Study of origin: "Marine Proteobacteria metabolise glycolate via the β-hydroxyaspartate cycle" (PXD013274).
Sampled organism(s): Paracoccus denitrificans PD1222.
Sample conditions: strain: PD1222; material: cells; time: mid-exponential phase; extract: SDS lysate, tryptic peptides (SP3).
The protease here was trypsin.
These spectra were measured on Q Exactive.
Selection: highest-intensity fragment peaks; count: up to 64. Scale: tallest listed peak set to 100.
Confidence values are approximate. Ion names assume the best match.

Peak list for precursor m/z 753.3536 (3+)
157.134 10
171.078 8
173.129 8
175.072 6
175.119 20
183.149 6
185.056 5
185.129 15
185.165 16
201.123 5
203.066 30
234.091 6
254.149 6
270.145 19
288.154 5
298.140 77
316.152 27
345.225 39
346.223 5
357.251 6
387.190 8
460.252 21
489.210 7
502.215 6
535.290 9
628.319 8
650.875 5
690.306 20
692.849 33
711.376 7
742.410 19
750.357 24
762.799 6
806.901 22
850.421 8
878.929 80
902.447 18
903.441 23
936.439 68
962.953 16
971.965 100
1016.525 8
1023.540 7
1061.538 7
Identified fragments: 157.134 = internal IA-CO; 173.129 = internal SI-CO; 175.072 = a2; 175.119 = y1; 185.056 = b2-H2O; 185.129 = internal IA; 201.123 = internal SI; 203.066 = b2; 288.154 = a3; 298.140 = b3-H2O; 316.152 = b3; 345.225 = y3; 387.190 = b4; 460.252 = y4; 502.215 = b5; 535.290 = y9++; 628.319 = y11++; 692.849 = y12++; 750.357 = y13++; 806.901 = y14++; 850.421 = y15++; 878.929 = y16++; 936.439 = y17++; 962.953 = y18-H2O++; 971.965 = y18++
Suggested sequence: DSIADGSLDEGEPIRQDDVAR
Confidence in the match: 99%
Modifications: none | Elemental formula: C91H148N28O39 | Calculated monoisotopic mass: 2257.0458 Da | Precursor error: -3.0 ppm | Bond coverage: 13 of 20 | Protein: Transcriptional regulator, GntR family (Pden_1183, A1B194) | Position in protein: 27-47 | Observed mass: 2257.039 Da | Order not fixed by the main ion series: D1-S2, G11-E12, P13-D17, V19-A20